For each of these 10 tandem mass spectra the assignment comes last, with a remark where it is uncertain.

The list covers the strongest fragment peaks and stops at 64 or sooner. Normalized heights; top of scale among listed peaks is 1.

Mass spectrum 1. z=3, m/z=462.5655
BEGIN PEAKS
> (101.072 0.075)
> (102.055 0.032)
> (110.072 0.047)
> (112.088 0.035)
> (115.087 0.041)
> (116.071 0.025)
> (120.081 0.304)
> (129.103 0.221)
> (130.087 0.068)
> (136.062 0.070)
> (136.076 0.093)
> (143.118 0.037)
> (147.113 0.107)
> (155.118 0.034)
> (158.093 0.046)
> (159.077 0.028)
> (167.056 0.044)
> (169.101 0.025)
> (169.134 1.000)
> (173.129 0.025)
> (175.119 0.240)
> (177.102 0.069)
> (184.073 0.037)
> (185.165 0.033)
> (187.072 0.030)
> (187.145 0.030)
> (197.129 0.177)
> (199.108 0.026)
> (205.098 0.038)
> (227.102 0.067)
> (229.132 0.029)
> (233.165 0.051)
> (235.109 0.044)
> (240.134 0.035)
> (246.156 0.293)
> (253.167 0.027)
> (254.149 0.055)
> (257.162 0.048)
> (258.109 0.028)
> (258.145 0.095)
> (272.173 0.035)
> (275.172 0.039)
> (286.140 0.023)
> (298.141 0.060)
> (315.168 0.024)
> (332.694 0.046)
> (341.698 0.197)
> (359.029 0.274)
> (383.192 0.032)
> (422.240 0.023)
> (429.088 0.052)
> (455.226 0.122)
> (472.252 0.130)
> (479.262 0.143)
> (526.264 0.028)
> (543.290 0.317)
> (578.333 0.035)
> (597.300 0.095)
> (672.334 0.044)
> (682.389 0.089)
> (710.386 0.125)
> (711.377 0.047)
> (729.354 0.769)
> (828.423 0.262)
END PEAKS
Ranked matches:
1. IREES(+79.97)LVGFQK (98%)
Intensity explained: 22%
Taxon: Neurospora crassa
Peaks accounted for:
BEGIN PEAKS
> (101.072 0.075) [imm. Q]
> (102.055 0.032) [imm. E]
> (110.072 0.047) [?]
> (112.088 0.035) [imm. R-NH3]
> (115.087 0.041) [?]
> (116.071 0.025) [?]
> (120.081 0.304) [imm. F]
> (129.103 0.221) [y1-H2O]
> (130.087 0.068) [y1-NH3]
> (136.062 0.070) [?]
> (136.076 0.093) [?]
> (143.118 0.037) [?]
> (147.113 0.107) [y1]
> (155.118 0.034) [?]
> (158.093 0.046) [?]
> (159.077 0.028) [?]
> (167.056 0.044) [?]
> (169.101 0.025) [?]
> (169.134 1.000) [?]
> (173.129 0.025) [?]
> (175.119 0.240) [?]
> (177.102 0.069) [?]
> (184.073 0.037) [?]
> (185.165 0.033) [?]
> (187.072 0.030) [?]
> (187.145 0.030) [?]
> (197.129 0.177) [?]
> (199.108 0.026) [?]
> (205.098 0.038) [?]
> (227.102 0.067) [?]
> (229.132 0.029) [?]
> (233.165 0.051) [?]
> (235.109 0.044) [?]
> (240.134 0.035) [y4++]
> (246.156 0.293) [?]
> (253.167 0.027) [b2-NH3]
> (254.149 0.055) [?]
> (257.162 0.048) [y2-H2O]
> (258.109 0.028) [?]
> (258.145 0.095) [y2-NH3]
> (272.173 0.035) [?]
> (275.172 0.039) [y2]
> (286.140 0.023) [?]
> (298.141 0.060) [?]
> (315.168 0.024) [?]
> (332.694 0.046) [?]
> (341.698 0.197) [?]
> (359.029 0.274) [?]
> (383.192 0.032) [?]
> (422.240 0.023) [y3]
> (429.088 0.052) [?]
> (455.226 0.122) [?]
> (472.252 0.130) [?]
> (479.262 0.143) [y4]
> (526.264 0.028) [?]
> (543.290 0.317) [?]
> (578.333 0.035) [y5]
> (597.300 0.095) [b5-H3PO4]
> (672.334 0.044) [?]
> (682.389 0.089) [?]
> (710.386 0.125) [b6-H3PO4]
> (711.377 0.047) [?]
> (729.354 0.769) [?]
> (828.423 0.262) [?]
END PEAKS

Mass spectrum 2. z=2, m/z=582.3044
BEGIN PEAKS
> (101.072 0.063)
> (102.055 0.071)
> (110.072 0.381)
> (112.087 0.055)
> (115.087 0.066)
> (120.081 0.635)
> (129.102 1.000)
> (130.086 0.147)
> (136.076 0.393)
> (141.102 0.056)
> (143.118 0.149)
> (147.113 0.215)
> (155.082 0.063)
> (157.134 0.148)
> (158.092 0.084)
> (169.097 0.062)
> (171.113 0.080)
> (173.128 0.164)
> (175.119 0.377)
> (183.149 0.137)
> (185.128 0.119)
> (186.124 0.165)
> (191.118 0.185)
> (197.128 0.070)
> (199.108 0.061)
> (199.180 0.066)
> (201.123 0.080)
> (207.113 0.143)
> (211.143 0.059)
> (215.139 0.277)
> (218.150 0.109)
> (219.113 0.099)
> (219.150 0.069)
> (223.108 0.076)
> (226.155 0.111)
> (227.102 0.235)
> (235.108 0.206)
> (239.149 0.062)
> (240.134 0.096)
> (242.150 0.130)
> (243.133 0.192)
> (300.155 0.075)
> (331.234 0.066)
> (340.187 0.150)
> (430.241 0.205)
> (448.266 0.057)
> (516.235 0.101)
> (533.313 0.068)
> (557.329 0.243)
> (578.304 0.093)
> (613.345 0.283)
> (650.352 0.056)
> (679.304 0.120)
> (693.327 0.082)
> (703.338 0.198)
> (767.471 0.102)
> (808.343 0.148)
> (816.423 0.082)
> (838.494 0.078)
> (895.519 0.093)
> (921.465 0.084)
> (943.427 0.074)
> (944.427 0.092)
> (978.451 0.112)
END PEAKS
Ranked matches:
1. LEAAEGFAVEK (35%)
2. YALISADAPSR (30%)
More than one sequence is compatible with the scan.
Peaks accounted for (first sequence):
BEGIN PEAKS
> (101.072 0.063) [?]
> (102.055 0.071) [imm. E]
> (110.072 0.381) [?]
> (112.087 0.055) [?]
> (115.087 0.066) [?]
> (120.081 0.635) [imm. F]
> (129.102 1.000) [y1-H2O]
> (130.086 0.147) [y1-NH3]
> (136.076 0.393) [?]
> (141.102 0.056) [?]
> (143.118 0.149) [?]
> (147.113 0.215) [y1]
> (155.082 0.063) [?]
> (157.134 0.148) [?]
> (158.092 0.084) [?]
> (169.097 0.062) [?]
> (171.113 0.080) [?]
> (173.128 0.164) [?]
> (175.119 0.377) [?]
> (183.149 0.137) [?]
> (185.128 0.119) [?]
> (186.124 0.165) [?]
> (191.118 0.185) [?]
> (197.128 0.070) [?]
> (199.108 0.061) [?]
> (199.180 0.066) [?]
> (201.123 0.080) [?]
> (207.113 0.143) [?]
> (211.143 0.059) [?]
> (215.139 0.277) [a2]
> (218.150 0.109) [?]
> (219.113 0.099) [?]
> (219.150 0.069) [?]
> (223.108 0.076) [?]
> (226.155 0.111) [?]
> (227.102 0.235) [?]
> (235.108 0.206) [?]
> (239.149 0.062) [?]
> (240.134 0.096) [?]
> (242.150 0.130) [?]
> (243.133 0.192) [b2]
> (300.155 0.075) [?]
> (331.234 0.066) [?]
> (340.187 0.150) [?]
> (430.241 0.205) [?]
> (448.266 0.057) [?]
> (516.235 0.101) [?]
> (533.313 0.068) [?]
> (557.329 0.243) [?]
> (578.304 0.093) [?]
> (613.345 0.283) [?]
> (650.352 0.056) [y6]
> (679.304 0.120) [?]
> (693.327 0.082) [?]
> (703.338 0.198) [?]
> (767.471 0.102) [?]
> (808.343 0.148) [?]
> (816.423 0.082) [?]
> (838.494 0.078) [?]
> (895.519 0.093) [?]
> (921.465 0.084) [y9]
> (943.427 0.074) [?]
> (944.427 0.092) [?]
> (978.451 0.112) [?]
END PEAKS

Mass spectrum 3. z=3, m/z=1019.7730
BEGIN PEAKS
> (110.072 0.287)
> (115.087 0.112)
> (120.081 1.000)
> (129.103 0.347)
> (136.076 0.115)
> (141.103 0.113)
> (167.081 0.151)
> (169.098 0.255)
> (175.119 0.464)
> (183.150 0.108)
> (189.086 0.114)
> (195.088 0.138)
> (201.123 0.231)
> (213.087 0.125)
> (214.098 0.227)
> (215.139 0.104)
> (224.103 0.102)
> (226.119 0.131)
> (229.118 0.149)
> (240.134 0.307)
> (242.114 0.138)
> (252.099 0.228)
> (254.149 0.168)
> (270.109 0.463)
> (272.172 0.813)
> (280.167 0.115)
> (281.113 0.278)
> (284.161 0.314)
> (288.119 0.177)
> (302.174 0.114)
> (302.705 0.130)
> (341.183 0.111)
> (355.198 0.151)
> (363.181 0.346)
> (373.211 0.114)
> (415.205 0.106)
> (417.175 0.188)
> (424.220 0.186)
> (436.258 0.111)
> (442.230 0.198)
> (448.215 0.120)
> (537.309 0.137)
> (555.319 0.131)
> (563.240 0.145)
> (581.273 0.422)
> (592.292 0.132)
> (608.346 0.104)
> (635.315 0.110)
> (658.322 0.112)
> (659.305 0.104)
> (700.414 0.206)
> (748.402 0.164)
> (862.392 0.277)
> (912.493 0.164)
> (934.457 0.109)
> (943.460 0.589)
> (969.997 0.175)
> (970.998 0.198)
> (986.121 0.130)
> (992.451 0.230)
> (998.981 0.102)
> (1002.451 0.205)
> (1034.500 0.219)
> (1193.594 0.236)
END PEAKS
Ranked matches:
1. (+42.01)-ASSFSNSFFTLEPAASEAAAS(+79.97)PTTDESGR (60%)
Peaks accounted for:
BEGIN PEAKS
> (110.072 0.287) [?]
> (115.087 0.112) [?]
> (120.081 1.000) [imm. F]
> (129.103 0.347) [?]
> (136.076 0.115) [?]
> (141.103 0.113) [?]
> (167.081 0.151) [?]
> (169.098 0.255) [?]
> (175.119 0.464) [y1]
> (183.150 0.108) [?]
> (189.086 0.114) [?]
> (195.088 0.138) [?]
> (201.123 0.231) [?]
> (213.087 0.125) [?]
> (214.098 0.227) [?]
> (215.139 0.104) [?]
> (224.103 0.102) [?]
> (226.119 0.131) [?]
> (229.118 0.149) [?]
> (240.134 0.307) [int. PAA]
> (242.114 0.138) [?]
> (252.099 0.228) [?]
> (254.149 0.168) [?]
> (270.109 0.463) [b3-H2O]
> (272.172 0.813) [?]
> (280.167 0.115) [?]
> (281.113 0.278) [?]
> (284.161 0.314) [?]
> (288.119 0.177) [b3]
> (302.174 0.114) [?]
> (302.705 0.130) [?]
> (341.183 0.111) [?]
> (355.198 0.151) [?]
> (363.181 0.346) [?]
> (373.211 0.114) [?]
> (415.205 0.106) [?]
> (417.175 0.188) [b4-H2O]
> (424.220 0.186) [?]
> (436.258 0.111) [?]
> (442.230 0.198) [?]
> (448.215 0.120) [y4]
> (537.309 0.137) [?]
> (555.319 0.131) [?]
> (563.240 0.145) [y5]
> (581.273 0.422) [?]
> (592.292 0.132) [?]
> (608.346 0.104) [?]
> (635.315 0.110) [?]
> (658.322 0.112) [?]
> (659.305 0.104) [?]
> (700.414 0.206) [?]
> (748.402 0.164) [?]
> (862.392 0.277) [y8]
> (912.493 0.164) [?]
> (934.457 0.109) [?]
> (943.460 0.589) [?]
> (969.997 0.175) [?]
> (970.998 0.198) [?]
> (986.121 0.130) [?]
> (992.451 0.230) [?]
> (998.981 0.102) [?]
> (1002.451 0.205) [y10-H3PO4]
> (1034.500 0.219) [?]
> (1193.594 0.236) [?]
END PEAKS

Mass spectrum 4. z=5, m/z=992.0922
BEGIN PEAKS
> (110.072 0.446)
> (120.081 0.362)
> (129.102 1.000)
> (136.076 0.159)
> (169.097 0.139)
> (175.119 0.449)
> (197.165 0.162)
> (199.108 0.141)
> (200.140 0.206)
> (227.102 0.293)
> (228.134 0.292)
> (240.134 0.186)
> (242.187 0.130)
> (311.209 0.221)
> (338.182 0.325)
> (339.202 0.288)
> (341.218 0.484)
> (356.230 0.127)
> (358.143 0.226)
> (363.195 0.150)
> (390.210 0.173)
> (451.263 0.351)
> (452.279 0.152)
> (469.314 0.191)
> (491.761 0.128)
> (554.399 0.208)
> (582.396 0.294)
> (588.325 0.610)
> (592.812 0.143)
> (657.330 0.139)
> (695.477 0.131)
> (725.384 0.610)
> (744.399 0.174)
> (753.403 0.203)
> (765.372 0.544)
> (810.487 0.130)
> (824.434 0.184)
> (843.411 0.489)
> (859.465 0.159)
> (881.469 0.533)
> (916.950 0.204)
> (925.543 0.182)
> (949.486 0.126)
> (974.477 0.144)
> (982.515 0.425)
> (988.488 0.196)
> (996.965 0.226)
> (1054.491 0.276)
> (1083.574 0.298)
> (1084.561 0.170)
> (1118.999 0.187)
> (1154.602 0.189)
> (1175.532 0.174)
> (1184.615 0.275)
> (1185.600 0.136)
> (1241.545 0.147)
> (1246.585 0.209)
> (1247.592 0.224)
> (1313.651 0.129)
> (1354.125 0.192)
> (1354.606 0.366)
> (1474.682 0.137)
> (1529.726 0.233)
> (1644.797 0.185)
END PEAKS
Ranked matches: no confident match

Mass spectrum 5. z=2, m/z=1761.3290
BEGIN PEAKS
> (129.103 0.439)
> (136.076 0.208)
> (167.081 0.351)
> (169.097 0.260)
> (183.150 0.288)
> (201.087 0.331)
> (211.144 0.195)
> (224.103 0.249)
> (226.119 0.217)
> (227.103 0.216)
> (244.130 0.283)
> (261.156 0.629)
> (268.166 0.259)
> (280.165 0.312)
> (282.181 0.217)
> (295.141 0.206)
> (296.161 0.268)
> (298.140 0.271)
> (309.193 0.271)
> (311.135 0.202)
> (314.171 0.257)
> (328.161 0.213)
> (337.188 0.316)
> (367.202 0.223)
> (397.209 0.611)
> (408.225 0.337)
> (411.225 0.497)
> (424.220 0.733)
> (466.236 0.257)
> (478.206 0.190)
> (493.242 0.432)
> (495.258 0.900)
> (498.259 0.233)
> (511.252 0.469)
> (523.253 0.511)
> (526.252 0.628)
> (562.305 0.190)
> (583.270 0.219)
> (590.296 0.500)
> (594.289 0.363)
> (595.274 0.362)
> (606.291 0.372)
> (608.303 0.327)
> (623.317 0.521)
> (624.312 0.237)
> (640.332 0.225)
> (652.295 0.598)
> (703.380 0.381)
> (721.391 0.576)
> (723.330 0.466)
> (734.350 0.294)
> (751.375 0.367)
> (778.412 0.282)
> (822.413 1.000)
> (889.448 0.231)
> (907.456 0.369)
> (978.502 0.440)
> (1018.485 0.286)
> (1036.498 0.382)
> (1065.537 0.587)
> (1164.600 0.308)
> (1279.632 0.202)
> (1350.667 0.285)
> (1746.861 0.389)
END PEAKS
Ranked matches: unknown

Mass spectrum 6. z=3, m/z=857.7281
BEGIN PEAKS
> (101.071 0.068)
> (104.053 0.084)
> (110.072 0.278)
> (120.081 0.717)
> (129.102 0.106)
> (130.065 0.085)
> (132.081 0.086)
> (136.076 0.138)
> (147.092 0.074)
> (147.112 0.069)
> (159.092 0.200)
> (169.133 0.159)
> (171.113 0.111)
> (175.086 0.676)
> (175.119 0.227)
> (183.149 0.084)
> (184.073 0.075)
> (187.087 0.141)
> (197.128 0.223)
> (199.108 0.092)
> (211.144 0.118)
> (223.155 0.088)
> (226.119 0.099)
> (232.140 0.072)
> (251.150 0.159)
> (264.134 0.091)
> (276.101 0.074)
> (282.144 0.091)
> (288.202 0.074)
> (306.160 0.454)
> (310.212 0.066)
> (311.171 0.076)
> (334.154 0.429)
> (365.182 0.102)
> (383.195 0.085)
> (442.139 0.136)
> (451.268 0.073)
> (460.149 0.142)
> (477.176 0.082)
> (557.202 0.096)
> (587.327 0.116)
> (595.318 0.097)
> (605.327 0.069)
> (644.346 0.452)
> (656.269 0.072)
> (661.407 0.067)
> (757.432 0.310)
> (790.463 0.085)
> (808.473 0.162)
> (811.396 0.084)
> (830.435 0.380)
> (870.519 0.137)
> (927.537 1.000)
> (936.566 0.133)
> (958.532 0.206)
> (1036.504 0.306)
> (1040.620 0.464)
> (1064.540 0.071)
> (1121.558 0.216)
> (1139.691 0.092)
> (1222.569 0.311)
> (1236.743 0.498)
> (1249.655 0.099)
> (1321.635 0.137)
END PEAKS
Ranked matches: no reliable match

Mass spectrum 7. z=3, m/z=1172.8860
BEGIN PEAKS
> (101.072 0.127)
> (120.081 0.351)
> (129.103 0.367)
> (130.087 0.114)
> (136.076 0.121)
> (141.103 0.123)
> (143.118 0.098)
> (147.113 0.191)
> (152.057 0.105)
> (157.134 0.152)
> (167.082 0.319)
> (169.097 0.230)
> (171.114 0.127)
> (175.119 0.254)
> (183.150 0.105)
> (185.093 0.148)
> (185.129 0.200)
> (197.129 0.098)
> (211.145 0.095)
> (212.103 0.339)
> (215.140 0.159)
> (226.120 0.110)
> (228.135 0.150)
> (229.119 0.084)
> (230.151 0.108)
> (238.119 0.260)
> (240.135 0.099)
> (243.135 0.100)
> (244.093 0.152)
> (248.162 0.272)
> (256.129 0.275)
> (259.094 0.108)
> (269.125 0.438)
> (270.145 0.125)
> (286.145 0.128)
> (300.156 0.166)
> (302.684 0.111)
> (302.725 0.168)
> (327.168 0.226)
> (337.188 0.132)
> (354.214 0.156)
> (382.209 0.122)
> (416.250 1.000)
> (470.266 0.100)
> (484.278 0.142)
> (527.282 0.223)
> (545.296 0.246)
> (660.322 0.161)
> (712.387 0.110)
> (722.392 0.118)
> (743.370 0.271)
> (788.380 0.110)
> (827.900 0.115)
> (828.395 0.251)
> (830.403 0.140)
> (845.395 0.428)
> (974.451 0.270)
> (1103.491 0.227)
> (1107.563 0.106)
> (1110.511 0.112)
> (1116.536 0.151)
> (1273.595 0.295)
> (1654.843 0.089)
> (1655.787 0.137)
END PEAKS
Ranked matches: no reliable match

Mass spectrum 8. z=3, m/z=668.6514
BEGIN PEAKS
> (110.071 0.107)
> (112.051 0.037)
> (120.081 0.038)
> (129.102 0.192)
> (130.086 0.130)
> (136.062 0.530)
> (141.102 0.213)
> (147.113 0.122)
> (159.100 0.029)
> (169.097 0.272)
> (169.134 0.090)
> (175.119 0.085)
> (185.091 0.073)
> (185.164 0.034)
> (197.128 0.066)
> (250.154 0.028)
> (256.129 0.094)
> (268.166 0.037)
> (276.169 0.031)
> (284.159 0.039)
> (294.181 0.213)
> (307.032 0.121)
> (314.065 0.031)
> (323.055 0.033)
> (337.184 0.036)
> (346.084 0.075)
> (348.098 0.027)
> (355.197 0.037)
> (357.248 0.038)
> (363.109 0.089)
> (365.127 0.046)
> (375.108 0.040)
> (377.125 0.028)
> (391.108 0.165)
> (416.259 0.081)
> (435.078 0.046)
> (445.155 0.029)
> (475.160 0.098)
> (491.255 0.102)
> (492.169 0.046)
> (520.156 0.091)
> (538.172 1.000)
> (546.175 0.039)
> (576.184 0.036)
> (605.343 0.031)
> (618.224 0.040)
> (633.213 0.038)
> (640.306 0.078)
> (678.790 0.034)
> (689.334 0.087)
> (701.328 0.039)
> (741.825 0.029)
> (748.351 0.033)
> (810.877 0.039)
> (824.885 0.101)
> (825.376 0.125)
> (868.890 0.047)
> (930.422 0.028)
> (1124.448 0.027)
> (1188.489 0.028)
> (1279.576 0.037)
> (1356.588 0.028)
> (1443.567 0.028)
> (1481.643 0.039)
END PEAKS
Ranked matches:
1. APVSPASDGGSSSRPGAGGDFK (90%)
Intensity explained: 31%
Taxon: Neurospora crassa
Peaks accounted for:
BEGIN PEAKS
> (110.071 0.107) [?]
> (112.051 0.037) [?]
> (120.081 0.038) [imm. F]
> (129.102 0.192) [y1-H2O]
> (130.086 0.130) [y1-NH3]
> (136.062 0.530) [?]
> (141.102 0.213) [a2]
> (147.113 0.122) [y1]
> (159.100 0.029) [?]
> (169.097 0.272) [b2]
> (169.134 0.090) [?]
> (175.119 0.085) [?]
> (185.091 0.073) [?]
> (185.164 0.034) [?]
> (197.128 0.066) [?]
> (250.154 0.028) [b3-H2O]
> (256.129 0.094) [int. SPA]
> (268.166 0.037) [b3]
> (276.169 0.031) [y2-H2O]
> (284.159 0.039) [int. PVS]
> (294.181 0.213) [y2]
> (307.032 0.121) [?]
> (314.065 0.031) [?]
> (323.055 0.033) [?]
> (337.184 0.036) [b4-H2O]
> (346.084 0.075) [?]
> (348.098 0.027) [?]
> (355.197 0.037) [b4]
> (357.248 0.038) [?]
> (363.109 0.089) [?]
> (365.127 0.046) [?]
> (375.108 0.040) [?]
> (377.125 0.028) [?]
> (391.108 0.165) [?]
> (416.259 0.081) [?]
> (435.078 0.046) [?]
> (445.155 0.029) [?]
> (475.160 0.098) [?]
> (491.255 0.102) [?]
> (492.169 0.046) [?]
> (520.156 0.091) [?]
> (538.172 1.000) [?]
> (546.175 0.039) [?]
> (576.184 0.036) [?]
> (605.343 0.031) [?]
> (618.224 0.040) [?]
> (633.213 0.038) [?]
> (640.306 0.078) [y14++]
> (678.790 0.034) [?]
> (689.334 0.087) [?]
> (701.328 0.039) [?]
> (741.825 0.029) [?]
> (748.351 0.033) [y8]
> (810.877 0.039) [?]
> (824.885 0.101) [?]
> (825.376 0.125) [y18++]
> (868.890 0.047) [y19++]
> (930.422 0.028) [?]
> (1124.448 0.027) [?]
> (1188.489 0.028) [?]
> (1279.576 0.037) [?]
> (1356.588 0.028) [?]
> (1443.567 0.028) [?]
> (1481.643 0.039) [y16]
END PEAKS

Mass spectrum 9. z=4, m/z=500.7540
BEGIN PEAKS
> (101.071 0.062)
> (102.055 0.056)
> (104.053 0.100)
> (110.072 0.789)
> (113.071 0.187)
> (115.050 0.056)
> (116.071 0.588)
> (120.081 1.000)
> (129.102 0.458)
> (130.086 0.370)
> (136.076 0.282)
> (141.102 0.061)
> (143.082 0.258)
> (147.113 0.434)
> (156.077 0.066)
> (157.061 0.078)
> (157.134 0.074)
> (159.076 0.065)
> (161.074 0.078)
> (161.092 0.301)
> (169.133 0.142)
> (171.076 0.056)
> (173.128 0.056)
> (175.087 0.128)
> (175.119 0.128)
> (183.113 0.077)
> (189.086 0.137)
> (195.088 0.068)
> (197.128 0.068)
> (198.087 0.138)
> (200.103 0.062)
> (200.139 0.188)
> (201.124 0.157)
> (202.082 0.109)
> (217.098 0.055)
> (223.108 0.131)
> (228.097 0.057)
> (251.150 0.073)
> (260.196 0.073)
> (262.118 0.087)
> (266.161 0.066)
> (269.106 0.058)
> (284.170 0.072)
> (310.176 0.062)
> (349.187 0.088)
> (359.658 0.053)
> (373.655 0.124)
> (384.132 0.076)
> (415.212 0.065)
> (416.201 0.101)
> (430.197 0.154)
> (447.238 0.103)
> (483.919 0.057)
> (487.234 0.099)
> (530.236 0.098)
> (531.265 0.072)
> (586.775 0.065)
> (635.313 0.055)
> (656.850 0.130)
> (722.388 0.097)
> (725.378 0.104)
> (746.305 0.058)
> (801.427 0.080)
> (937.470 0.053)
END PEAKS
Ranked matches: unassigned

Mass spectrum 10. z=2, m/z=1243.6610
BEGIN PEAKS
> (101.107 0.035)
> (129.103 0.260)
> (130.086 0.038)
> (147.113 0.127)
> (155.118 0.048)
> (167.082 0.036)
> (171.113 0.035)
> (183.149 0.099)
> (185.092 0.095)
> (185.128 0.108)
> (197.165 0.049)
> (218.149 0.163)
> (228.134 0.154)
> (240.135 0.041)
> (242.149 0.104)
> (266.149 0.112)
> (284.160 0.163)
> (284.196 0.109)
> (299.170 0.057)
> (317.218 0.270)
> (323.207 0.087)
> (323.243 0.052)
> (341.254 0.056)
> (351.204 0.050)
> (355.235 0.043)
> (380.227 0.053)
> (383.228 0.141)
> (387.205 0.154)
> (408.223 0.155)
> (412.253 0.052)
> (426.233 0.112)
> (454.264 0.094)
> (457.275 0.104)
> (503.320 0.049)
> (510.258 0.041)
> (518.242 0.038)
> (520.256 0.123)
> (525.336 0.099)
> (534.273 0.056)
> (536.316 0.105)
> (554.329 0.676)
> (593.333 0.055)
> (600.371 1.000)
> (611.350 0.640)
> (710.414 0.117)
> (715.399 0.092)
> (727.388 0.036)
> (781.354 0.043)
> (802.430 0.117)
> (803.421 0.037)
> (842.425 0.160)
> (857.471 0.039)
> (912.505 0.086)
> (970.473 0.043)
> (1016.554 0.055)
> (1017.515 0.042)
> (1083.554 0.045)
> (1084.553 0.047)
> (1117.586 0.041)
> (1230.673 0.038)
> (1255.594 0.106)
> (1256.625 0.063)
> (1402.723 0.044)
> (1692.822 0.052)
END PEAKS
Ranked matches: no peptide assigned

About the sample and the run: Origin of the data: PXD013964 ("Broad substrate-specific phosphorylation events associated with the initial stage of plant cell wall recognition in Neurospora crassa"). organism=Neurospora crassa. Peptides were produced with trypsin as the protease. The spectra were recorded on Q Exactive.